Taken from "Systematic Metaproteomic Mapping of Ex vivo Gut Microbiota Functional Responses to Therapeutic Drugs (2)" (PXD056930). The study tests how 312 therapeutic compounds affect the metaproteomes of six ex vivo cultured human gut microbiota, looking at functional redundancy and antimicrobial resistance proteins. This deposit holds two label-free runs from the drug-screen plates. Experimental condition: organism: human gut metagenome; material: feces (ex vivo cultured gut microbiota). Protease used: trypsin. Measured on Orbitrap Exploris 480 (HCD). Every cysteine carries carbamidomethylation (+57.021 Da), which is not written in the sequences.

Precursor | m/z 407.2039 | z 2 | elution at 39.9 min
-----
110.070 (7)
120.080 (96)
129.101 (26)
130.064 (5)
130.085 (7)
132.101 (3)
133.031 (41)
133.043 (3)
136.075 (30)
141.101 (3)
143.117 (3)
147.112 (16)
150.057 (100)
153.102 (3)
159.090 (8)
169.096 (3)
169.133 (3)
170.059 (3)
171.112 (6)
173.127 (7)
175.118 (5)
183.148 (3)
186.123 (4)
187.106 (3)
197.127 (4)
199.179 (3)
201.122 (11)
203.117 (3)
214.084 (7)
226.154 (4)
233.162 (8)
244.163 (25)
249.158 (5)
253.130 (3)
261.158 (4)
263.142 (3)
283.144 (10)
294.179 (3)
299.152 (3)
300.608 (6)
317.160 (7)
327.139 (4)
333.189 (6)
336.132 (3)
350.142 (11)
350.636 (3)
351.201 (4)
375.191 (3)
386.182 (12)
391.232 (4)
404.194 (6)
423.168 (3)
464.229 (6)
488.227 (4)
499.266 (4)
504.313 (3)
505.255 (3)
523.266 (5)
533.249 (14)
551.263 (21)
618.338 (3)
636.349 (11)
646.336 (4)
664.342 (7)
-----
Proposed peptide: KGMFSIM (95%)
Modified residues: none
Bond coverage: 5 of 6
Neutral mass: 812.393 Da
Residues the ladder does not order: K1-G2
Marked peaks:
-----
110.070 (7) = ?
120.080 (96) = imm(F)
129.101 (26) = ?
130.064 (5) = ?
130.085 (7) = ?
132.101 (3) = ?
133.031 (41) = ?
133.043 (3) = ?
136.075 (30) = ?
141.101 (3) = ?
143.117 (3) = ?
147.112 (16) = ?
150.057 (100) = y1
153.102 (3) = ?
159.090 (8) = ?
169.096 (3) = b2-NH3
169.133 (3) = ?
170.059 (3) = ?
171.112 (6) = ?
173.127 (7) = SI-CO internal
175.118 (5) = ?
183.148 (3) = ?
186.123 (4) = b2
187.106 (3) = ?
197.127 (4) = ?
199.179 (3) = ?
201.122 (11) = SI internal
203.117 (3) = ?
214.084 (7) = ?
226.154 (4) = ?
233.162 (8) = ?
244.163 (25) = ?
249.158 (5) = ?
253.130 (3) = ?
261.158 (4) = ?
263.142 (3) = y2
283.144 (10) = ?
294.179 (3) = ?
299.152 (3) = b3-H2O
300.608 (6) = ?
317.160 (7) = b3
327.139 (4) = ?
333.189 (6) = ?
336.132 (3) = GMF internal
350.142 (11) = ?
350.636 (3) = ?
351.201 (4) = ?
375.191 (3) = ?
386.182 (12) = ?
391.232 (4) = ?
404.194 (6) = ?
423.168 (3) = GMFS internal
464.229 (6) = b4
488.227 (4) = ?
499.266 (4) = ?
504.313 (3) = ?
505.255 (3) = ?
523.266 (5) = a5
533.249 (14) = b5-H2O
551.263 (21) = b5
618.338 (3) = ?
636.349 (11) = a6
646.336 (4) = b6-H2O
664.342 (7) = b6
-----